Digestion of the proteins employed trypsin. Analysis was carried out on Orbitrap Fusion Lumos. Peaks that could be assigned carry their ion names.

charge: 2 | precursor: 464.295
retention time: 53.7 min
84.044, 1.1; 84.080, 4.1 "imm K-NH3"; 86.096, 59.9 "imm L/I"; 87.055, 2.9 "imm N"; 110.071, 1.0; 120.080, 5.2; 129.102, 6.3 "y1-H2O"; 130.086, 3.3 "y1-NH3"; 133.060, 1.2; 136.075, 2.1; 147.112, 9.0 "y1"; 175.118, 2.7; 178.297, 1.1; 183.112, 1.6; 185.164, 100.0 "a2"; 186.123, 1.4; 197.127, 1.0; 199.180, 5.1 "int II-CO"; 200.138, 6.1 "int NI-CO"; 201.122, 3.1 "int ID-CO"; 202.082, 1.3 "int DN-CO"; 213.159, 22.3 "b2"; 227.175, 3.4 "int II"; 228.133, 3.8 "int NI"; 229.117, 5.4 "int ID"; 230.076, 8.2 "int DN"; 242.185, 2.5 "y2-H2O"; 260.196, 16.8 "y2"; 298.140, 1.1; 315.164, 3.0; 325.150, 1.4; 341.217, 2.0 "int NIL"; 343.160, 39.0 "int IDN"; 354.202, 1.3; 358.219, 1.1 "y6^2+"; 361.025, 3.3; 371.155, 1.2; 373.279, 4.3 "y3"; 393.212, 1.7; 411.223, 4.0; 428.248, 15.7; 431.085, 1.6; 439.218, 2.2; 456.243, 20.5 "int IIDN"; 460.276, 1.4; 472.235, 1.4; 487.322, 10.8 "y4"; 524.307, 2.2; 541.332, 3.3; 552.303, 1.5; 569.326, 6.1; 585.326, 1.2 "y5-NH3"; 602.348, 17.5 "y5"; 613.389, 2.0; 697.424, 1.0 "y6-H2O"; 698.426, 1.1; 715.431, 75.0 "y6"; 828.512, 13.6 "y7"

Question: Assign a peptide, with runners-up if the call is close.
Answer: VIIDNILK (near certain, 99%)

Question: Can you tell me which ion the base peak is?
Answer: m/z 185.164 is due to a2, that is, the first 2 residues (VI), charge 1+, minus CO.

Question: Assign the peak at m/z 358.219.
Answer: Peak m/z 358.219 -> y6^2+: the last 6 residues (IDNILK), charge 2+.

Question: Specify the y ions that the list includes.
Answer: y1, y2, y3, y4, y5, y6 and y7.